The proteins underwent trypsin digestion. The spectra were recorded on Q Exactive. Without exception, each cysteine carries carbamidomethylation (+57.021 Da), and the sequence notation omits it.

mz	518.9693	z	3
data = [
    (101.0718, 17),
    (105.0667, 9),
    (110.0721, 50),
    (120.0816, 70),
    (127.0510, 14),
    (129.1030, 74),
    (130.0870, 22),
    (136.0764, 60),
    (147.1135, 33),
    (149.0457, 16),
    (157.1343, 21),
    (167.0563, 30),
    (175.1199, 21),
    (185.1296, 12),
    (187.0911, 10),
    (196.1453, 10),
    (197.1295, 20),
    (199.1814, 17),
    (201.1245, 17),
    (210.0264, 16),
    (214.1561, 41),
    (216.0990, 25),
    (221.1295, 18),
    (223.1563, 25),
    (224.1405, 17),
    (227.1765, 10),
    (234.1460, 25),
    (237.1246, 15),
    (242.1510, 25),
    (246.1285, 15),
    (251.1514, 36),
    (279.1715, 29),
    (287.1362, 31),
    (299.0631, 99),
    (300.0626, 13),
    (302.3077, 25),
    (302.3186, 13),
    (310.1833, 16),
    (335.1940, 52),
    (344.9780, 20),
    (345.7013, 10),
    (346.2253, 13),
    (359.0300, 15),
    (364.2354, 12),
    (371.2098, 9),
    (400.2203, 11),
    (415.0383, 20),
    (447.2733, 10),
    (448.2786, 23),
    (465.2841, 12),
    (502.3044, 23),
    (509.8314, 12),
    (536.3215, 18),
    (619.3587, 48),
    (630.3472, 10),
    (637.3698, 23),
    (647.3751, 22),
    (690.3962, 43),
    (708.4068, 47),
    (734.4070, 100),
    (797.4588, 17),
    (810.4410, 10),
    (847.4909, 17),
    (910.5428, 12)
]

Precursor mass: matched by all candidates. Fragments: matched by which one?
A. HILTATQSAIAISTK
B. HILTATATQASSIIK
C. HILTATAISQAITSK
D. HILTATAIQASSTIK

Pick C, HILTATAISQAITSK. Matched ions (b and y): 8 for A, 8 for B, 13 for C and 10 for D.

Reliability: confident
Explained peaks: 101.0718 [imm(Q)]; 110.0721 [imm(H)]; 129.1030 [y1-H2O]; 130.0870 [y1-NH3]; 147.1135 [y1]; 157.1343 [internal-AI-CO]; 185.1296 [internal-AI]; 199.1814 [internal-IL-CO]; 201.1245 [internal-IS]; 216.0990 [internal-SQ]; 223.1563 [a2]; 224.1405 [b4-H2O²⁺]; 227.1765 [internal-IL]; 234.1460 [y2]; 251.1514 [b2]; 287.1362 [internal-SQA]; 310.1833 [b6-H2O²⁺]; 335.1940 [y3]; 345.7013 [b7-H2O²⁺]; 346.2253 [b3-H2O]; 364.2354 [b3]; 400.2203 [internal-AISQ]; 447.2733 [b4-H2O]; 448.2786 [y4]; 465.2841 [b4]; 536.3215 [b5]; 619.3587 [b6-H2O]; 630.3472 [y6-NH3]; 637.3698 [b6]; 647.3751 [y6]; 690.3962 [b7-H2O]; 708.4068 [b7]; 734.4070 [y7]; 847.4909 [y8]